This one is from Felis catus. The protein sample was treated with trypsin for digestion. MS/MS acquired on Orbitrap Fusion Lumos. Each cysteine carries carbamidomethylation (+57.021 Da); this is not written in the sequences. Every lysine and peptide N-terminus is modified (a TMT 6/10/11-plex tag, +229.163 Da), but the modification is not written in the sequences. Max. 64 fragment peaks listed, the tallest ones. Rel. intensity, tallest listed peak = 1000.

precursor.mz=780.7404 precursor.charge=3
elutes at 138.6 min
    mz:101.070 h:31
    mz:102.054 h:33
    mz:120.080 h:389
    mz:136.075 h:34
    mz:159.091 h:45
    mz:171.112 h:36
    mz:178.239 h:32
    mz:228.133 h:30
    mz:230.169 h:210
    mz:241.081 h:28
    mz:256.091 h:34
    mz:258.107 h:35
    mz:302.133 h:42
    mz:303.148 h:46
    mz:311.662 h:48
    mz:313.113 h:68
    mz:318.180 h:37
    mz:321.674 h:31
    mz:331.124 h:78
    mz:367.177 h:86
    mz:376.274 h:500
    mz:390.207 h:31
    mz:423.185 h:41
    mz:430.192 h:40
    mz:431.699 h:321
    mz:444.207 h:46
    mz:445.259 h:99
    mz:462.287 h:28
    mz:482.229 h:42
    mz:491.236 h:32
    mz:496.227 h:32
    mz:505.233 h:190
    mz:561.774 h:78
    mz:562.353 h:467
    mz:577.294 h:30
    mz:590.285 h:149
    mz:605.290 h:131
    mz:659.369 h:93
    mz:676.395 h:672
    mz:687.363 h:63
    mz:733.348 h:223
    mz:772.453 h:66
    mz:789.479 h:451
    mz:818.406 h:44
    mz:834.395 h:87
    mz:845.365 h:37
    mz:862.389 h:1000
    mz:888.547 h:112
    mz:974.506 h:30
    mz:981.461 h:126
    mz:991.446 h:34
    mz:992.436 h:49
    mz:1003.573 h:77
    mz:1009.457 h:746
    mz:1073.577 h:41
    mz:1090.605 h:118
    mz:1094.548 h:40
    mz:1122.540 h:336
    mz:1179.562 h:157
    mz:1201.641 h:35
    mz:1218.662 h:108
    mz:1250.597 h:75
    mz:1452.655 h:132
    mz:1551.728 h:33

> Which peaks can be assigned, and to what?
y1 +K at 376.274, y2 +W at 562.353, y3 +N at 676.395, y4 +I at 789.479, y5 +V at 888.547, y6 +D at 1003.573, y7 +S at 1090.605, y9 +GA at 1218.662, b2 +TN at 445.259, b3 +C at 605.290, b4 +Q at 733.348, b5 +E at 862.389, b6 +F at 1009.457, b7 +L at 1122.540, b8 +G at 1179.562, b9 +A at 1250.597, b11 +SD at 1452.655, b12 +V at 1551.728, y3-NH3 at 659.369, y4-NH3 at 772.453, y7-NH3 at 1073.577, y9-NH3 at 1201.641, b5-NH3 at 845.365, b6-H2O at 991.446, b6-NH3 at 992.436, a3 at 577.294, a5 at 834.395, a6 at 981.461, a7 at 1094.548, internal-LG at 171.112, internal-IN at 228.133, internal-QE at 258.107, internal-SDV at 302.133, internal-FLG at 318.180, internal-GASD at 331.124, immonium Q at 101.070, immonium E at 102.054, immonium F at 120.080, immonium W at 159.091, whole tag at 230.169

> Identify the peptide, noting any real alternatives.
TNCQEFLGASDVINWK [99%]

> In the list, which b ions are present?
b2, b3, b4, b5, b6, b7, b8, b9, b11 and b12.